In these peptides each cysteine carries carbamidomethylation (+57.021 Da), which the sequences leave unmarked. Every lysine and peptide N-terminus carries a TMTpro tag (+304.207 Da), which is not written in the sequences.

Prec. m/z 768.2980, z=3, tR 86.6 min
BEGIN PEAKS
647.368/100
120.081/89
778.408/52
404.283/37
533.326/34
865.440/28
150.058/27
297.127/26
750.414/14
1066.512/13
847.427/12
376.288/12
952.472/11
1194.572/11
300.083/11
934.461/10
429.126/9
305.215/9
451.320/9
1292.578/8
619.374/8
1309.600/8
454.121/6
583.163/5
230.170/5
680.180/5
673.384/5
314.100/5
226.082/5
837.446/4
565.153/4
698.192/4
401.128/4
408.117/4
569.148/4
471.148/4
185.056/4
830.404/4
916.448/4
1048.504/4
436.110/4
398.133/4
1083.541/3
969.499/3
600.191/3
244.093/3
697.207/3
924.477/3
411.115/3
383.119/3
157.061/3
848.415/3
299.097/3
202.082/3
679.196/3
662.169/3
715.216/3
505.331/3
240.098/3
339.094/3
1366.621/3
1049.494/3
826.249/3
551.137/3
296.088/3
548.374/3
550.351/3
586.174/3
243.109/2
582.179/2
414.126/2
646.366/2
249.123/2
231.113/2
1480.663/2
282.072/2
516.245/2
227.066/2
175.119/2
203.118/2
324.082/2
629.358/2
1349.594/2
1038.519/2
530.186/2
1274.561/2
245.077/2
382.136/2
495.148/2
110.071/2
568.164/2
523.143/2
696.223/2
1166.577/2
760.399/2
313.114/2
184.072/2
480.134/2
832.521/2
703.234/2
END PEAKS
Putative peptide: VENMSSNQDGNDS[Phospho]DEFM 99%
PTMs: phosphorylation on S13 | Precursor mass error: -0.3 ppm | Matched intensity: 74% | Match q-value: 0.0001 | Protein: Coiled-coil domain-containing protein 25 (Ccdc25, Q78PG9) | Residues: 192-208
Matched peaks: 120.081 -> imm F, 150.058 -> y1, 184.072 -> int(SN-H2O), 202.082 -> int(SN), 226.082 -> int(EN-H2O), 227.066 -> int(DE-H2O), 243.109 -> int(NQ), 244.093 -> int(EN), 245.077 -> int(DE), 297.127 -> y2, 305.215 -> intact tag, 376.288 -> a1, 404.283 -> b1, 505.331 -> a2, 533.326 -> b2, 619.374 -> a3, 629.358 -> b3-H2O, 647.368 -> b3, 750.414 -> a4, 760.399 -> b4-H2O, 778.408 -> b4, 837.446 -> a5, 847.427 -> b5-H2O, 848.415 -> b5-NH3, 865.440 -> b5, 924.477 -> a6, 934.461 -> b6-H2O, 952.472 -> b6, 1038.519 -> a7, 1048.504 -> b7-H2O, 1049.494 -> b7-NH3, 1066.512 -> b7, 1166.577 -> a8, 1194.572 -> b8, 1292.578 -> b9-NH3, 1309.600 -> b9, 1349.594 -> b10-NH3, 1366.621 -> b10, 1480.663 -> b11

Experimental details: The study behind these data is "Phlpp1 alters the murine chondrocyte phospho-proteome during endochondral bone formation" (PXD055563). Taxonomy: Mus musculus. Sample conditions: material: chondrocytes; extract: phosphopeptide enriched (Fe-NTA); fraction: 05. The protease here was trypsin. Analysis was carried out on Orbitrap Fusion Lumos.